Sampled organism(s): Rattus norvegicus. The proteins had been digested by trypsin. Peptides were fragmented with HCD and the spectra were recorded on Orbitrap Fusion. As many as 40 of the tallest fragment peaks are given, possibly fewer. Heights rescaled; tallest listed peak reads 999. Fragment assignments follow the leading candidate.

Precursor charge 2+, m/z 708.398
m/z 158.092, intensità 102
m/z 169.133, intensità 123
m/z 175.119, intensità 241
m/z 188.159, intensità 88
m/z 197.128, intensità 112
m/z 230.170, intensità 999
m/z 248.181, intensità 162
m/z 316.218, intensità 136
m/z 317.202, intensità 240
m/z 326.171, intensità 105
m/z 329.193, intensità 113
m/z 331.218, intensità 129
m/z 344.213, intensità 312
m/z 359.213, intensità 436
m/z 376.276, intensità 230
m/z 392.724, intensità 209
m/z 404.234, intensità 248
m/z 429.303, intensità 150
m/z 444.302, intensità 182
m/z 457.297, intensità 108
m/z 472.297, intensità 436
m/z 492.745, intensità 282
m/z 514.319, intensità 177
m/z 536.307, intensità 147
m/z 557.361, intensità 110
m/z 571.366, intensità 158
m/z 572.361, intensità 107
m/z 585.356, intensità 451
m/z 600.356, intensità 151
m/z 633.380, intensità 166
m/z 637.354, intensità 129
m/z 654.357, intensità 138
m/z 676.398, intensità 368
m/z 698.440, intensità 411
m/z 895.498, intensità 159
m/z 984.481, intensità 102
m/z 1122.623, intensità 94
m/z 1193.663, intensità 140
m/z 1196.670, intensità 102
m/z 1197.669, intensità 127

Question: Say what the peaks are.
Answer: y1 +R 175.119, b1 +[TMT6plex]-N 344.213, b2 +I 457.297, b3 +G 514.319, b4 +A 585.356, b5 +L 698.440, y1-NH3 158.092, y3-CH4SO 329.193, y6-CH4SO 654.357, y9-CH4SO 895.498, a1 316.218, a2 429.303, a4 557.361, p-CH4SO^2 676.398, PVE internal 326.171, cleaved tag 230.170

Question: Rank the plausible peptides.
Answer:
#1 [TMT6plex]-NIGALPVEM[Oxidation]AR: almost certain, 99%

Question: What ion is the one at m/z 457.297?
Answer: At m/z 457.297 the ion is b2, which denotes the first 2 residues (NI), charge 1+.

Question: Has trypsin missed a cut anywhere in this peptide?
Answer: The peptide contains none.

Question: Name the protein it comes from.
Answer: Microtubule-associated serine/threonine-protein kinase 1 (Mast1, Q810W7), residues 467 to 477 (not unique: other genes encoding it, 1).

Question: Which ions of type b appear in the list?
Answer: b1, b2, b3, b4 and b5.